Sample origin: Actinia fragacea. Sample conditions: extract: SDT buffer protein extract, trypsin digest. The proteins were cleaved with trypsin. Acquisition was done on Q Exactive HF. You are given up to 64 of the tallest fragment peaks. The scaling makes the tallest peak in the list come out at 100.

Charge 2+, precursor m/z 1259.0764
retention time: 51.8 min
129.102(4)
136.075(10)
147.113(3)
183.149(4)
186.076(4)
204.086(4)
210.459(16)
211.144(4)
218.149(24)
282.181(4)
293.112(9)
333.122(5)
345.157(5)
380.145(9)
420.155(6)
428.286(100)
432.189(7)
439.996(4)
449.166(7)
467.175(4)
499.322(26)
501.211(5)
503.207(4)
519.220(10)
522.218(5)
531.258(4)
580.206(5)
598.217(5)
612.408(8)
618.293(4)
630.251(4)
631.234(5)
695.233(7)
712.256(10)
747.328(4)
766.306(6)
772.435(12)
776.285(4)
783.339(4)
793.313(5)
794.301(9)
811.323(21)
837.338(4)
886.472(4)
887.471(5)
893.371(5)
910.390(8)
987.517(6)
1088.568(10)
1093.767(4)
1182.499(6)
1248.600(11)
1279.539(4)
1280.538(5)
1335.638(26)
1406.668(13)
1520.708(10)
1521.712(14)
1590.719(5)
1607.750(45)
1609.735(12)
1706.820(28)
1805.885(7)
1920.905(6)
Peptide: YESSMNVVSNASC[Carbamidomethyl]TTNC[Carbamidomethyl]LAPIAK
Assignment confidence: confident
Other possibilities: nothing close
Monoisotopic mass: 2516.1345 Da; Bond coverage: 20 of 22; Protein match: Glyceraldehyde-3-phosphate dehydrogenase (LOC116300146, A0A6P8I9T7); Residues the ladder does not order: Y1-E2, P20-I21
Interpreted peaks:
* 147.113 = y1
* 218.149 = y2
* 428.286 = y4
* 499.322 = y5
* 612.408 = y6
* 772.435 = y7
* 886.472 = y8
* 987.517 = y9
* 1088.568 = y10
* 1248.600 = y11
* 1335.638 = y12
* 1406.668 = y13
* 1520.708 = y14
* 1607.750 = y15
* 1706.820 = y16
* 1805.885 = y17
* 293.112 = b2
* 380.145 = b3
* 467.175 = b4
* 598.217 = b5
* 712.256 = b6
* 811.323 = b7
* 910.390 = b8
* 1182.499 = b11
* 129.102 = y1-H2O
* 1590.719 = y15-NH3
* 449.166 = b4-H2O
* 580.206 = b5-H2O
* 695.233 = b6-NH3
* 793.313 = b7-H2O
* 794.301 = b7-NH3
* 893.371 = b8-NH3
* 183.149 = int. PI-CO
* 211.144 = int. PI
* 282.181 = int. LAP
* 333.122 = int. SMN
* 345.157 = int. MNV
* 420.155 = int. SSMN
* 432.189 = int. SMNV
* 136.075 = imm. Y
* 1521.712 = y14 isotope